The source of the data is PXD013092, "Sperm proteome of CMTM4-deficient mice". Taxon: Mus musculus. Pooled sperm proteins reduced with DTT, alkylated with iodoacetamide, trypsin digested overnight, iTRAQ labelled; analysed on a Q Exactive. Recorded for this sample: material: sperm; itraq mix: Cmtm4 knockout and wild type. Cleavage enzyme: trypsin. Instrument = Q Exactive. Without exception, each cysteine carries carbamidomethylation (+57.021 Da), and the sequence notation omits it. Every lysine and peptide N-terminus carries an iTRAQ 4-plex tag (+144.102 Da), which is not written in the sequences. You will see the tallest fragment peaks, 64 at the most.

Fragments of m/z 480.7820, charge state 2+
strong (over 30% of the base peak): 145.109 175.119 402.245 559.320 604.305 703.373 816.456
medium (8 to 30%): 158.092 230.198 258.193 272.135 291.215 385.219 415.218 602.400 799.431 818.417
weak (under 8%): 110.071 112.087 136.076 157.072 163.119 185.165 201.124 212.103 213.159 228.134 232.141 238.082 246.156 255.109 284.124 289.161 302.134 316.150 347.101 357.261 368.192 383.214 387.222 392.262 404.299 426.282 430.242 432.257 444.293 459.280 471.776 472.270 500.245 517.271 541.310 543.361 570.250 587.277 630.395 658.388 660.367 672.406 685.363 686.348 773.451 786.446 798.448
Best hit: LVSDINR
How sure: 70%
Alternative assignments: LVSDLNR - 30%
Leucine and isoleucine cannot be told apart here.
Fragment matches, taking the likeliest candidate:
- 112.087: R-NH3 immonium
- 145.109: tag ion
- 158.092: y1-NH3
- 175.119: y1
- 228.134: IN internal
- 230.198: a1
- 258.193: b1
- 272.135: y2-NH3
- 284.124: VSD-H2O internal
- 289.161: y2
- 302.134: VSD internal
- 316.150: SDI internal
- 357.261: b2
- 385.219: y3-NH3
- 402.245: y3
- 415.218: VSDI internal
- 426.282: b3-H2O
- 444.293: b3
- 471.776: prec-H2O^2+
- 472.270: prec-NH3^2+
- 500.245: y4-NH3
- 517.271: y4
- 541.310: b4-H2O
- 559.320: b4
- 587.277: y5-NH3
- 604.305: y5
- 672.406: b5
- 685.363: y6-H2O
- 686.348: y6-NH3
- 703.373: y6
- 786.446: b6